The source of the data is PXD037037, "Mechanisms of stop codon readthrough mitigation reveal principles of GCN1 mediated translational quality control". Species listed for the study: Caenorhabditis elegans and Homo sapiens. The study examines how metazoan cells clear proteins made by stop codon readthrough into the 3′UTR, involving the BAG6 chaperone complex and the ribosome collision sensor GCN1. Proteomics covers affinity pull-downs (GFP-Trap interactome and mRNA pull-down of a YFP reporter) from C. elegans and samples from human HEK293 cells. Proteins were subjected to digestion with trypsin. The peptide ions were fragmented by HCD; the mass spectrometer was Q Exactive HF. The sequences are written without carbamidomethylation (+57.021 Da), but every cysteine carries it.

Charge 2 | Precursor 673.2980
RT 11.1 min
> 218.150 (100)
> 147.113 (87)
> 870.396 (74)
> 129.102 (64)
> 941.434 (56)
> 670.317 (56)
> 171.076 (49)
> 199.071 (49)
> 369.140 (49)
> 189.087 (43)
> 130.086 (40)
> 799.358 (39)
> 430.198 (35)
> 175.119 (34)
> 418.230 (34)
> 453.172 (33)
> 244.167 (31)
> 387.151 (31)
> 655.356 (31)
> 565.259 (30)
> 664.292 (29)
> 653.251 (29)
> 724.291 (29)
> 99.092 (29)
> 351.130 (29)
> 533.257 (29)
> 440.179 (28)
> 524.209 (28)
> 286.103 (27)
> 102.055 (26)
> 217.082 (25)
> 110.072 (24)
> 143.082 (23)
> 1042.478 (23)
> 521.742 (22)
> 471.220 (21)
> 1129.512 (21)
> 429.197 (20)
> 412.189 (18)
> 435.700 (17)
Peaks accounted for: 147.113 y1 +K | 218.150 y2 +A | 418.230 y4 +AE | 533.257 y5 +D | 670.317 y6 +H | 799.358 y7 +E | 870.396 y8 +A | 435.700 y8²⁺ | 941.434 y9 +A | 471.220 y9²⁺ | 1042.478 y10 +T | 521.742 y10²⁺ | 1129.512 y11 +S | 565.259 y11²⁺ | 217.082 b2 +ES | 129.102 y1-H2O | 130.086 y1-NH3 | 199.071 b2-H2O | 286.103 b3-H2O | 387.151 b4-H2O | 102.055 a1 | 189.087 a2 | 664.292 precursor-H2O²⁺ | 143.082 int AA | 453.172 int AEHD | 110.072 Imm-H
Matches:
1) ESSTAAEHDAEAK 0.99
Mods: none
Error: +1.6 ppm
Share of listed intensity explained: 70%
Bond coverage: 10 of 12
Protein match: Kinesin heavy chain (unc-116, P34540)
Position in protein: 609-621
Protein's organism: Caenorhabditis elegans
Measured neutral mass: 1344.581 Da